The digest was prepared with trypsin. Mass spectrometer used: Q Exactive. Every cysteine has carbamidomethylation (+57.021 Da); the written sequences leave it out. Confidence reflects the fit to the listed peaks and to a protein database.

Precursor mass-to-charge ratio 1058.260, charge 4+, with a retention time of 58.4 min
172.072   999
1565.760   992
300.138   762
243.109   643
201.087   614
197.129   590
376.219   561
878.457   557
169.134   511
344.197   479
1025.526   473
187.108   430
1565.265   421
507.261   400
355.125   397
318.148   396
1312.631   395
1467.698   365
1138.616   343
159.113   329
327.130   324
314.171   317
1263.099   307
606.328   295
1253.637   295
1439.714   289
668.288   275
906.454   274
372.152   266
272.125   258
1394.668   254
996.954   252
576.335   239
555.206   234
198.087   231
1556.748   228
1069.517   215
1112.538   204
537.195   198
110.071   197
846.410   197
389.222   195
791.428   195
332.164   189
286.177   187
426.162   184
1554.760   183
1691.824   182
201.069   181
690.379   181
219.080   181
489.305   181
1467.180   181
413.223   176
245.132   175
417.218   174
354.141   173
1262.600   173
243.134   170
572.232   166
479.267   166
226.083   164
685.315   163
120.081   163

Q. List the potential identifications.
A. GNAEAELMSVVPVFYVYHYLEAGHNWDIFSTNSLTQK - almost certain

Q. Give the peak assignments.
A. 376.22 y3, 489.31 y4, 576.34 y5, 690.38 y6, 791.43 y7, 878.46 y8, 1025.53 y9, 1138.62 y10, 1253.64 y11, 1439.71 y12, 1112.54 y19++, 1262.60 y21++, 1565.27 y26++, 172.07 b2, 243.11 b3, 372.15 b4, 572.23 b6, 685.32 b7, 1556.75 y26-NH3++, 226.08 b3-NH3, 354.14 b4-H2O, 355.13 b4-NH3, 426.16 b5-NH3, 555.21 b6-NH3, 668.29 b7-NH3, 159.11 internal SV-CO, 169.13 internal VP-CO, 187.11 internal SV, 197.13 internal VP, 201.07 internal MS-H2O, 201.09 internal AE, 219.08 internal MS, 243.13 internal EL, 245.13 internal LM, 272.13 internal AEA, 286.18 internal SVV, 300.14 internal MSV-H2O, 314.17 internal AEL, 318.15 internal MSV, 332.16 internal LMS, 344.20 internal PVF, 417.22 internal MSVV, 507.26 internal PVFY, 606.33 internal PVFYV, 110.07 imm H, 120.08 imm F, 1263.10 y21++ iso1, 1565.76 y26++ iso1

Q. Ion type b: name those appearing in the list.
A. b2, b3, b4, b6 and b7.

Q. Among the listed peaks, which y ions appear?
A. y3, y4, y5, y6, y7, y8, y9, y10, y11, y12, y19, y21 and y26.

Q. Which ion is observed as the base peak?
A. m/z 172.072 is due to b2, that is, the first 2 residues (GN), charge 1+.